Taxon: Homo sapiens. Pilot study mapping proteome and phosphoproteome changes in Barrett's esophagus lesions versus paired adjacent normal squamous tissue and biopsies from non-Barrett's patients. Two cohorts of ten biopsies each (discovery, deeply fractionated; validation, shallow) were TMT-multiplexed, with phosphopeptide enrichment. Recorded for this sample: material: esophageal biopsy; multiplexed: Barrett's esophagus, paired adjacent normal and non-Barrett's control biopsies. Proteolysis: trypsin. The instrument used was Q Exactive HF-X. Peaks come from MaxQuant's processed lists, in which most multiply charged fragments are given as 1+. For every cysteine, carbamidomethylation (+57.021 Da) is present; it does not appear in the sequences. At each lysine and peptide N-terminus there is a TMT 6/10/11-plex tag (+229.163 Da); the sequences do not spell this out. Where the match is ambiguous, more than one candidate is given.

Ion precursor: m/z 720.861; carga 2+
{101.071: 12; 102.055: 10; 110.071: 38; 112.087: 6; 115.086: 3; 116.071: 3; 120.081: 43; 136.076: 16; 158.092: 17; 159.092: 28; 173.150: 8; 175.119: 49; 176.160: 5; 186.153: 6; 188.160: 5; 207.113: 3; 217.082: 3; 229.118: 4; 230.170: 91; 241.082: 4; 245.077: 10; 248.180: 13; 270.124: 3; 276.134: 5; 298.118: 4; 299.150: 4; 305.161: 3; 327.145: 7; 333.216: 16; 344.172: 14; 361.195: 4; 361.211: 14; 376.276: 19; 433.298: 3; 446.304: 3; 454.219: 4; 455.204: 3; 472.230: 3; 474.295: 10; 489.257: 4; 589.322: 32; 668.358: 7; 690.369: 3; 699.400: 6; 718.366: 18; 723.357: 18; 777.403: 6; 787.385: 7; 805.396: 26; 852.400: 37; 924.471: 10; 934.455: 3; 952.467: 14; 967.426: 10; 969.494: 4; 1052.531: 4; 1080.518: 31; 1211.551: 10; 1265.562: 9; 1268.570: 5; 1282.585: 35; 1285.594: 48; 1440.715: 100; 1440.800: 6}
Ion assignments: immonium Q at 101.07 | immonium E at 102.06 | immonium R-17 at 112.09 | immonium F at 120.08 | y1-17 at 158.09 | immonium W at 159.09 | y1 at 175.12 | ES internal at 217.08 | LD internal at 229.12 | tag ion at 230.17 | DE internal at 245.08 | FQ internal at 276.13 | a1 at 333.22 | y2-17 at 344.17 | y2 at 361.20 | b1 at 361.21 | a2 at 446.30 | y3-17 at 472.23 | b2 at 474.30 | y3 at 489.26 | b3 at 589.32 | a4 at 690.37 | b4 at 718.37 | y5 at 723.36 | a5 at 777.40 | b5-18 at 787.39 | b5 at 805.40 | y6 at 852.40 | a6 at 924.47 | b6-18 at 934.46 | b6 at 952.47 | y7 at 967.43 | a7 at 1052.53 | b7 at 1080.52 | precursor at 1440.72
Best hit: MLDESFQWR (almost certain, 99%)
Formula: C62[13C]4H98N15[15N]O18S
Matched intensity: 70%
Bond coverage: 8 of 8
Organism: Homo sapiens
Precursor neutral mass: 1439.707 Da
Order not fixed by the main ion series: none